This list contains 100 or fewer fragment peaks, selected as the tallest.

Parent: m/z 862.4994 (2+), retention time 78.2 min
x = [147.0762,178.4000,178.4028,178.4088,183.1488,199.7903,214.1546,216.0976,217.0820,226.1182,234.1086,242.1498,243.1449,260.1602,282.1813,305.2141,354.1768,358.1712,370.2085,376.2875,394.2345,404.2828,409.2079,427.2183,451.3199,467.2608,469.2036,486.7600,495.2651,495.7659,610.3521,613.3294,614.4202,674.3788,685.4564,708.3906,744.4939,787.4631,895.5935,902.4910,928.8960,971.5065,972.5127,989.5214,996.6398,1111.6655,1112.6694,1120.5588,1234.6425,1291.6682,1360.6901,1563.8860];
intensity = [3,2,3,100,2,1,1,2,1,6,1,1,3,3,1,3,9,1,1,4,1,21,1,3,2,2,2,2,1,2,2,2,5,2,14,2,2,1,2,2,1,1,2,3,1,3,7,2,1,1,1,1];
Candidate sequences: {"[TMTpro]-VPLAPITDPQQLQ": 0.99}
Bonds covered: 8 of 12
Protein: Ribonucleoside-diphosphate reductase subunit M2 (RRM2, P31350)
Observed mass: 1722.984 Da
Specificity: one end was not made by the enzyme
Order not fixed by the main ion series: P2-L3, P5-I6, P9-Q11
Interpreted peaks:
| m/z | ion |
|---|---|
| 404.2828 | b1 |
| 685.4564 | b4 |
| 354.1768 | internal-PQQ |
| 614.4202 | b3 |
| 376.2875 | a1 |
| 1111.6655 | b8 |
| 427.2183 | internal-PITD |
| 305.2141 | whole tag |
| 147.0762 | y1 |
| 260.1602 | y2 |
| 895.5935 | b6 |
| 613.3294 | y5 |
| 467.2608 | internal-PQQL |
| 469.2036 | internal-DPQQ |
| 370.2085 | y3-H2O |
| 242.1498 | y2-H2O |
| 282.1813 | internal-PLA |
| 996.6398 | b7 |

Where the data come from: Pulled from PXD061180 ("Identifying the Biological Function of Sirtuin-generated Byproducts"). The origin of the sample is Homo sapiens. Experimental condition: strain: HCT116; material: cell lysate; extract: soluble fraction after 48-58 °C heat gradient; multiplexed treatments: water control, O-acetyl-ADP-ribose, ADP-ribose, nicotinamide, NAD, AMP (1 mM each). Digestion of the proteins employed trypsin. Setup: Orbitrap Fusion Lumos, HCD.